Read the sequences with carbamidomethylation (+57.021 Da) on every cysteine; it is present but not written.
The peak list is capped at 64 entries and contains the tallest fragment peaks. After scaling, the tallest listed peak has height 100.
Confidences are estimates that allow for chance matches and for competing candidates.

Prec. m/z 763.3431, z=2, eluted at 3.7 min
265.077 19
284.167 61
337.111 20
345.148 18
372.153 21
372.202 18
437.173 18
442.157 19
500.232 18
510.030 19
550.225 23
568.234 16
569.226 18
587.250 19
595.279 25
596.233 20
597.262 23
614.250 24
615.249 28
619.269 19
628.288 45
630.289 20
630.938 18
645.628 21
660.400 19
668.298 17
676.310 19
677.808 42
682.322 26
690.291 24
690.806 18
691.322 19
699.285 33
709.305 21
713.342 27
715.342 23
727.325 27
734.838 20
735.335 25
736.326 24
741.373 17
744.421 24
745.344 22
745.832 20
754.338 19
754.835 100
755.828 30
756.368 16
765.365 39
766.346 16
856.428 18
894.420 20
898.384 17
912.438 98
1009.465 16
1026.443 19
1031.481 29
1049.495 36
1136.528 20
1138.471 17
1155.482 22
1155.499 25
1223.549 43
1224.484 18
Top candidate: GSASSSHGNIQESHK (prob. 99%)
PTMs: none; Theoretical neutral mass: 1524.6917 Da; Share of listed intensity explained: 48%; Backbone bonds with an ion: 12 of 14; Peptide ends: one end was not made by the enzyme; Order taken from the database: A3-S4, G8-N9
Matched peaks: [(284.17, "y2"), (500.23, "y4"), (628.29, "y5"), (741.37, "y6"), (912.44, "y8"), (1049.50, "y9"), (1136.53, "y10"), (1223.55, "y11"), (691.32, "y13^2+"), (734.84, "y14^2+"), (614.25, "b7"), (898.38, "b10"), (1026.44, "b11"), (1155.50, "b12"), (690.29, "b14^2+"), (894.42, "y8-18"), (1031.48, "y9-18"), (682.32, "y13-18^2+"), (372.15, "b5-18"), (596.23, "b7-18"), (1138.47, "b12-17"), (1224.48, "b13-18"), (754.34, "precursor-18^2+"), (754.84, "precursor-17^2+"), (735.34, "y14^2+ M+1")]

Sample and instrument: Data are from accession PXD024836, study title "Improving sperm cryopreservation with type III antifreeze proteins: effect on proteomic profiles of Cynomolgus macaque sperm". Digestion enzyme: trypsin. The instrument used was timsTOF Pro.